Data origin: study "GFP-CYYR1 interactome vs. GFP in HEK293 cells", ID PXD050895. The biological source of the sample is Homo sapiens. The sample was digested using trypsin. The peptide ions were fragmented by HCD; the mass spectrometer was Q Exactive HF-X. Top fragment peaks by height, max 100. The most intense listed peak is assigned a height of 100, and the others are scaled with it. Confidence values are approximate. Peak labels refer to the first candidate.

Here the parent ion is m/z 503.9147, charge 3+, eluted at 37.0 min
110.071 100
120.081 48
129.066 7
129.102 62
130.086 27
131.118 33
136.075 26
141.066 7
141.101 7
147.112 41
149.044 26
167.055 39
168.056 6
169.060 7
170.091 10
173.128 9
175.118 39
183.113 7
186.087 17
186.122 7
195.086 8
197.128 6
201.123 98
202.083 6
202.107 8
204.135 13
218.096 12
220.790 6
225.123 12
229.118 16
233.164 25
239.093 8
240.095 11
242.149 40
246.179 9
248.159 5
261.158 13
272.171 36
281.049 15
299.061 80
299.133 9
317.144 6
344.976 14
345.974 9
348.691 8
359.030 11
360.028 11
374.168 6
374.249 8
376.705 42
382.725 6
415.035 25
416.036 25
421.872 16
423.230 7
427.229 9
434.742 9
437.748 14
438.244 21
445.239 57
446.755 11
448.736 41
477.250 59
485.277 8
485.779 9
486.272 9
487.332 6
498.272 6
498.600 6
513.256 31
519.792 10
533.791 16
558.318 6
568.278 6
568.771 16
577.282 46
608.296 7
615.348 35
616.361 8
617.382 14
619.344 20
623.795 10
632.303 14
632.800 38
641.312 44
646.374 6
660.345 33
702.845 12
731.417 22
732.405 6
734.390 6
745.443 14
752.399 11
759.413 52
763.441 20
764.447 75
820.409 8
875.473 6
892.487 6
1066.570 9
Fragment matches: 136.08 (imm Y) | 175.12 (y1) | 201.12 (a2) | 229.12 (b2) | 348.69 (y5^2+) | 448.74 (y7^2+) | 513.26 (y8^2+) | 568.28 (y9-H2O^2+) | 568.77 (y9-NH3^2+) | 577.28 (y9^2+) | 632.30 (y10-H2O^2+) | 632.80 (y10-NH3^2+) | 641.31 (y10^2+)
Ranked matches:
1) DLQQEAETYRTR (confident, 99%)
Formula: C62H100N20O24
Calculated monoisotopic mass: 1508.7219 Da
Precursor error: +0.2 ppm
Matched intensity: 21%
Cleavages seen: 6 of 11
Source protein: Golgin subfamily A member 4 (GOLGA4, Q13439)
Protein positions: 557-568
Protein's organism: Homo sapiens
Order not fixed by the main ion series: D1-L2, A6-E7, T8-T11
Probable co-eluting peptide: NRELFVHGLPGSGK, charge 3, m/z 504.28; its peaks: 147.11 (y1) | 204.14 (y2) | 445.24 (y5) | 615.35 (y7) | 660.35 (b5) | 752.40 (y8) | 759.41 (b6) | 1066.57 (b9)